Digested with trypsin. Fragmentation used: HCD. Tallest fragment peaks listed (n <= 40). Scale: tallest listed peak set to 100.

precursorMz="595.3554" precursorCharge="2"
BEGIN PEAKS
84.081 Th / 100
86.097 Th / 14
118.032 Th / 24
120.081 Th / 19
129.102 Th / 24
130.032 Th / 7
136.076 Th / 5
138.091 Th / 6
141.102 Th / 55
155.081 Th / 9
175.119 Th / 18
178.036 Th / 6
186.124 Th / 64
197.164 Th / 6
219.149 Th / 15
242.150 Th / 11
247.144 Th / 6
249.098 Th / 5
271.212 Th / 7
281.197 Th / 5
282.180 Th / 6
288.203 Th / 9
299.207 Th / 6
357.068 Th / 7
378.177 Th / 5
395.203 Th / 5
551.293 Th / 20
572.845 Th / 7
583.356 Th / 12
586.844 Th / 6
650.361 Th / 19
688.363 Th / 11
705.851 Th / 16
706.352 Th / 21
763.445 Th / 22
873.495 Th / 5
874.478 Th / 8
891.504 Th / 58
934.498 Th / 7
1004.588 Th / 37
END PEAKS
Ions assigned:
ion	m/z
y1	175.12
y3	395.20
y5	551.29
y6	650.36
y7	763.45
y8	891.50
y9	1004.59
b1	186.12
b2	299.21
y3-NH3	378.18
y8-NH3	874.48
b2-H2O	281.20
b2-NH3	282.18
a2	271.21
precursor-NH3 2+	586.84
int. LQ	242.15
immonium K-NH3	84.08
immonium L/I	86.10
immonium Y	136.08
Top candidate: [+57.0215]-KLQLVGVGYR (60%) or K[+57.0215]LQLVGVGYR (30%)
These differ only in where the modification sits.